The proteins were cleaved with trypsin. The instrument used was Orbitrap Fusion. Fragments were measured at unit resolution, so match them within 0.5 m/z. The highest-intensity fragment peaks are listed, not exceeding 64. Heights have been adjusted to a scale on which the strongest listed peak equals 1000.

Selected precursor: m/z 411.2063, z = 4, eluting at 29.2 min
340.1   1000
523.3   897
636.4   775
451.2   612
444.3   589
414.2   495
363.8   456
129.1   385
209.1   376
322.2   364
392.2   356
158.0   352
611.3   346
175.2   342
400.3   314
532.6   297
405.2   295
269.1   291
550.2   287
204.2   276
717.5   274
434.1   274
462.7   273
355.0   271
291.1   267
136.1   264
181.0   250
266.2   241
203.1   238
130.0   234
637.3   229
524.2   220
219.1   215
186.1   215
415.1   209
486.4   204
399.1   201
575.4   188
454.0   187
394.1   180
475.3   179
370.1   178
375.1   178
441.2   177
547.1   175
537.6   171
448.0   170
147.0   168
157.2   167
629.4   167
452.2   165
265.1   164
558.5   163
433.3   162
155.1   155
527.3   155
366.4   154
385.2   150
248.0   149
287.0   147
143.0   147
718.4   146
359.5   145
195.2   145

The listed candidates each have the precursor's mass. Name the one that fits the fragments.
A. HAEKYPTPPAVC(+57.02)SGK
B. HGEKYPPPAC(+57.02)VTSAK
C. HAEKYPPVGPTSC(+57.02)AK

It is A, HAEKYPTPPAVC(+57.02)SGK.

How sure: confident
Fragment matches:
451.2: y4+
414.2: b7++
363.8: b6++
129.1: y1-H2O+
209.1: b2+
611.3: b5-H2O+
550.2: y5+
204.2: y2+
717.5: y13++
434.1: y4-NH3+
462.7: b8++
291.1: y3+
136.1: imm. Y
452.2: y4+ 13C